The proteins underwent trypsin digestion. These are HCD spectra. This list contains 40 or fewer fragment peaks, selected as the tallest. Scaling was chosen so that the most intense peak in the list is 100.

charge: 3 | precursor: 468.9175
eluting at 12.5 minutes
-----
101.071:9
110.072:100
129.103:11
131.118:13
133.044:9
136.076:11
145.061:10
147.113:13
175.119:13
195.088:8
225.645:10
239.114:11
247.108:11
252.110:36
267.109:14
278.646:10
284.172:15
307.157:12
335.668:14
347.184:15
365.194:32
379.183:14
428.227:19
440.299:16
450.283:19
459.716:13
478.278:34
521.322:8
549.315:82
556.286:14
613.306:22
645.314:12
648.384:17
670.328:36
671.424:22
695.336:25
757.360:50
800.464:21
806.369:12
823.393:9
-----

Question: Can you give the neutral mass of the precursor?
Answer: 1403.731 Da, from (m/z − 1.00728) × 3.

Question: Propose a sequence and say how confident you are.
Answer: HNLIAVSGGGASGHK, 99%

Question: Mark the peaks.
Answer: 110.072 (Imm-H) | 549.315 (b5) | 757.360 (y9) | 670.328 (y8) | 252.110 (b2) | 478.278 (b4) | 365.194 (b3) | 613.306 (y7) | 450.283 (a4) | 428.227 (y4) | 648.384 (b6) | 284.172 (y2) | 347.184 (b3-H2O) | 556.286 (y6) | 379.183 (y9²⁺) | 335.668 (y8²⁺) | 147.113 (y1) | 307.157 (y7²⁺) | 129.103 (y1-H2O) | 145.061 (internal SG) | 278.646 (y6²⁺) | 195.088 (internal GH) | 521.322 (a5)